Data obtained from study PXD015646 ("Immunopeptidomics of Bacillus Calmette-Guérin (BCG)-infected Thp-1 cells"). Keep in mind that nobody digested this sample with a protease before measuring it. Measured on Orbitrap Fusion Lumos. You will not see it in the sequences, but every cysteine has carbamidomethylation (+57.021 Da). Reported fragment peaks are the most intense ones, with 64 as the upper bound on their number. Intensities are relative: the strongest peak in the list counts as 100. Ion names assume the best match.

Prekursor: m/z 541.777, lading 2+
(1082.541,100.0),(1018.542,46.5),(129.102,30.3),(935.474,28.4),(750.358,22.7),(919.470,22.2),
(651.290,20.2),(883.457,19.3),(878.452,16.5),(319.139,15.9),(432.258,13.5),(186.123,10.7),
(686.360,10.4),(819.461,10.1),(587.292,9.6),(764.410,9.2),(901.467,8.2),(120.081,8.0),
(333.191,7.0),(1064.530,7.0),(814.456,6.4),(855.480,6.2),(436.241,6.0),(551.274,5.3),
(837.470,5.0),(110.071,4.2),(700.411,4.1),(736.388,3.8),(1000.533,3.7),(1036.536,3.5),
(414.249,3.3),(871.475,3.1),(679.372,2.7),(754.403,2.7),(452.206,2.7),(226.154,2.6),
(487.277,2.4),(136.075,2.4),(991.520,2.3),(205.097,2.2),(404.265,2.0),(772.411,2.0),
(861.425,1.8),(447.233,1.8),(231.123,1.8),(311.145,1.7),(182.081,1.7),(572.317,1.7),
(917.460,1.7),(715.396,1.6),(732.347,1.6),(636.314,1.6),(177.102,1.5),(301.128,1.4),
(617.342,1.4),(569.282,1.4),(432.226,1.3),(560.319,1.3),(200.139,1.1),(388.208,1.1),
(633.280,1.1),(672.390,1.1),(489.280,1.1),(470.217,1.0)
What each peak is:
- 110.071: Imm-H
- 120.081: Imm-F
- 136.075: Imm-Y
- 177.102: a2
- 182.081: y1
- 205.097: b2
- 301.128: y2-H2O
- 319.139: y2
- 333.191: b3
- 404.265: a4
- 414.249: b4-H2O
- 432.226: int KVGM[Oxidation]
- 432.258: b4
- 447.233: y3
- 470.217: int GM[Oxidation]KH
- 489.280: b5
- 572.317: b6-CH4SO
- 587.292: y5-CH4SO
- 636.314: b6
- 651.290: y5
- 686.360: y6-CH4SO
- 700.411: b7-CH4SO
- 750.358: y6
- 764.410: b7
- 814.456: y7-CH4SO
- 837.470: b8-CH4SO
- 861.425: y7-NH3
- 871.475: y8-CH4SO
- 878.452: y7
- 883.457: b8-H2O
- 901.467: b8
- 935.474: y8
- 1082.541: precursor
Leading candidate: FGKVGM[Oxidation]KHY (99%)
Mods: oxidation on M6 | Formula: C50H75N13O12S | Calculated monoisotopic mass: 1081.5379 Da | Matched intensity: 64% | Bonds covered: 8 of 8 | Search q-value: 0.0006 | Observed mass: 1081.539 Da